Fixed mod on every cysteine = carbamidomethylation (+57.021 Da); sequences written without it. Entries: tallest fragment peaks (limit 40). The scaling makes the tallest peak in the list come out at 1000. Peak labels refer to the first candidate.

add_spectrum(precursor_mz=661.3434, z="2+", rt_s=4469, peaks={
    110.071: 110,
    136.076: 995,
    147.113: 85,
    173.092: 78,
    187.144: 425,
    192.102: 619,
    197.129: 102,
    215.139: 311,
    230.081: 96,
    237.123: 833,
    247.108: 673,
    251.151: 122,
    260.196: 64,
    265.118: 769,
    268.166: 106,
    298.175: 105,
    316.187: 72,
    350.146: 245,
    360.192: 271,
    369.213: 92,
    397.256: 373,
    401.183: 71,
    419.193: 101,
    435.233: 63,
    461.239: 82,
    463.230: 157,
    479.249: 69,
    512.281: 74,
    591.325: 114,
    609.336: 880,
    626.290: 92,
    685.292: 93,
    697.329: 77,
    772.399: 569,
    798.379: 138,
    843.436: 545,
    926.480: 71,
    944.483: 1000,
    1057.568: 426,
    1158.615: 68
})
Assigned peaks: 147.113 is y1, 260.196 is y2, 397.256 is y3, 512.281 is y4, 609.336 is y5, 772.399 is y6, 843.436 is y7, 944.483 is y8, 1057.568 is y9, 1158.615 is y10, 265.118 is b2, 479.249 is b4, 591.325 is y5-H2O, 926.480 is y8-H2O, 247.108 is b2-H2O, 360.192 is b3-H2O, 461.239 is b4-H2O, 237.123 is a2, 173.092 is internal TA, 187.144 is internal TI-CO, 197.129 is internal TI-H2O, 215.139 is internal TI, 251.151 is internal HI, 298.175 is internal TIT-H2O, 316.187 is internal TIT, 350.146 is internal PDH, 463.230 is internal PDHI, 110.071 is imm. H, 136.076 is imm. Y
Candidates, best first:
1. YTITAYPDHIK, 0.99
Modified residues: none | Calculated mass: 1320.6714 Da | Mass error: +0.6 ppm | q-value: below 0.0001 | Source protein: Ribosomal protein L9 domain-containing protein (LtaPh_0802300, A0A640K9C0)

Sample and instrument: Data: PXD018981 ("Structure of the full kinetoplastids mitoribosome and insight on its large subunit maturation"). Species in the dataset: Leishmania tarentolae and Trypanosoma cruzi cruzi. Cryo-EM study of mitoribosomes purified from the kinetoplastid parasites Leishmania tarentolae and Trypanosoma cruzi. Proteomics of the purified mitoribosome samples identifies their protein composition. The two species are analysed separately, without a treatment comparison. Digestion protease: trypsin. Instrument = Q Exactive.